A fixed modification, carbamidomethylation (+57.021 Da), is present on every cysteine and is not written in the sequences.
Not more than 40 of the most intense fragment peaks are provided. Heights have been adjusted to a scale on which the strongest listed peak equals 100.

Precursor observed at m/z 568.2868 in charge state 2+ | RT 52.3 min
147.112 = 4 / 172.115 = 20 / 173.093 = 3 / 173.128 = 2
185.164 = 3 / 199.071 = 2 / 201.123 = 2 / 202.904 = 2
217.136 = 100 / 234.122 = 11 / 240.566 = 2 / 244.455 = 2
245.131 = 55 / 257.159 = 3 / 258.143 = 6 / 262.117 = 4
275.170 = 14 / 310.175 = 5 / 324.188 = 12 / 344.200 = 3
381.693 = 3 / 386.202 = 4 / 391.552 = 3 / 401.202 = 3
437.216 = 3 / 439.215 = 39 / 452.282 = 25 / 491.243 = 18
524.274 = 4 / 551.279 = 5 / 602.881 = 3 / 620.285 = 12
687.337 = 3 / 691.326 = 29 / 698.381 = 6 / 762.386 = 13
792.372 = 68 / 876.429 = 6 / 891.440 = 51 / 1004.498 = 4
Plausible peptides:
- MLVTAESEQK (prob. 99%)
PTMs: none; Formula: C47H82N12O18S; Theoretical neutral mass: 1134.5591 Da; Precursor error: -0.0 ppm; Bonds covered: 7 of 9; Precursor neutral mass: 1134.559 Da; Order not shown by the fragments: M1-L2, S7-E8
Fragment ions: 147.112 is y1 | 173.093 is internal TA | 173.128 is internal VT-CO | 201.123 is internal VT | 217.136 is a2 | 245.131 is b2 | 257.159 is y2-H2O | 258.143 is y2-NH3 | 275.170 is y2 | 344.200 is b3 | 386.202 is y3-H2O | 401.202 is internal VTAE | 437.216 is y8-H2O 2+ | 491.243 is y4 | 620.285 is y5 | 691.326 is y6 | 792.372 is y7 | 891.440 is y8

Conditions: Recorded for this sample: organism: Bdellovibrio bacteriovorus; material: cells; extract: whole cell extract; method: Q Exactive, HCD, 120 min gradient. Cleaved with trypsin. The spectra were recorded with HCD fragmentation.